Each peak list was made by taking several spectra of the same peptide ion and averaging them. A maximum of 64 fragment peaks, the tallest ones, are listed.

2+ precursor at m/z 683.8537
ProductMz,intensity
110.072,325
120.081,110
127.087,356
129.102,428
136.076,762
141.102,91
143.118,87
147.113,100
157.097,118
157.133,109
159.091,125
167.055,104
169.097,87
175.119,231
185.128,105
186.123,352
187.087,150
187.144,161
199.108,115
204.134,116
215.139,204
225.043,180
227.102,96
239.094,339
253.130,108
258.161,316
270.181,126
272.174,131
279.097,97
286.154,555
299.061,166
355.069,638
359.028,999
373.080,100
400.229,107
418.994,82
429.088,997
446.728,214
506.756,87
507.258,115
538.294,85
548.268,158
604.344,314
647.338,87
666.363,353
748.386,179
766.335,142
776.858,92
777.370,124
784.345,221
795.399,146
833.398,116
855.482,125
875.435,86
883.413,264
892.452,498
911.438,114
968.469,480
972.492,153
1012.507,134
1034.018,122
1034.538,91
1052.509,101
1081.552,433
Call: VWLGYTVTENGK (prob. 0.99)
Formula: C63H95N15O19
Calculated mass: 1365.6929 Da
Stretches of unproven order: V1-W2, T8-N10
Fragment annotation: 129.102 y1-H2O, 136.076 imm Y, 147.113 y1, 159.091 imm W, 186.123 y2-H2O, 204.134 y2, 258.161 a2, 286.154 b2, 548.268 y5, 647.338 y6, 748.386 y7, 911.438 y8, 968.469 y9, 1081.552 y10

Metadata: Sampled organism(s): Escherichia coli. MS/MS fragmentation: HCD.